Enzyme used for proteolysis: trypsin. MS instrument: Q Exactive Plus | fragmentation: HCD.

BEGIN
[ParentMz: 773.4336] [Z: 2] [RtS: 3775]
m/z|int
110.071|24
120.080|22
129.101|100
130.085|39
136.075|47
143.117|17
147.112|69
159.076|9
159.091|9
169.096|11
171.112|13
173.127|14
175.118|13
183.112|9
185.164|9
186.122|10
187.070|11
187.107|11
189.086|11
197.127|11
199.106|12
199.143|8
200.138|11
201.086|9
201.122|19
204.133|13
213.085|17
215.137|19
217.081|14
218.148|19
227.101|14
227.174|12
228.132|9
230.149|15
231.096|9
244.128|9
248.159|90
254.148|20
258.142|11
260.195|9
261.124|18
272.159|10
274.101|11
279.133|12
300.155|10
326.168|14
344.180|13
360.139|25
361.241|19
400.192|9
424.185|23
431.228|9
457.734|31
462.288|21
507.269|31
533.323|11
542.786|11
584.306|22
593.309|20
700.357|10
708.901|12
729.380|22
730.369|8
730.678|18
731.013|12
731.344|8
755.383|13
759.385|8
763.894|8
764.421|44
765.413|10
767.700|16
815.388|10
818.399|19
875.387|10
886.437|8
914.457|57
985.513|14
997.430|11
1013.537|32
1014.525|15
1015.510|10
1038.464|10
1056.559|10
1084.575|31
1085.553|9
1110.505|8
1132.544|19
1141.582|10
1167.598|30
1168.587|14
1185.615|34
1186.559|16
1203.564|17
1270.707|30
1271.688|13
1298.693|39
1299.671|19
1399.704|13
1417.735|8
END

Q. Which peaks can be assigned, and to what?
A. 147.112 is y1 +K; 248.159 is y2 +T; 361.241 is y3 +I; 462.288 is y4 +T; 533.323 is y5 +A; 708.901 is y15++; 187.070 is b2 +EG; 400.192 is b4 +GR; 815.388 is b9; 914.457 is b10 +V; 457.734 is b10++; 1013.537 is b11 +V; 507.269 is b11++; 1084.575 is b12 +A; 542.786 is b12++; 1185.615 is b13 +T; 593.309 is b13++; 1298.693 is b14 +I; 129.101 is y1-H2O; 130.085 is y1-NH3; 230.149 is y2-H2O; 1167.598 is b13-H2O; 1168.587 is b13-NH3; 584.306 is b13-H2O++; 159.076 is a2; 1270.707 is a14; 764.421 is precursor-H2O++; 244.128 is int. SGV; 254.148 is int. TVA-H2O; 258.142 is int. VAS; 272.159 is int. TVA

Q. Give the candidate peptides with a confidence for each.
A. EGGRTVASGVVATITK
Confidence: confident, 99%

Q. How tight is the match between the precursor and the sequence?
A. theoretical_mz=773.4334; error=+0.3 ppm.

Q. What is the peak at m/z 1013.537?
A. The signal at m/z 1013.537 is annotated b11: the first 11 residues (EGGRTVASGVV), charge 1+.

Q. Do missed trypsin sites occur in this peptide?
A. Number missed: 1, directly after R4.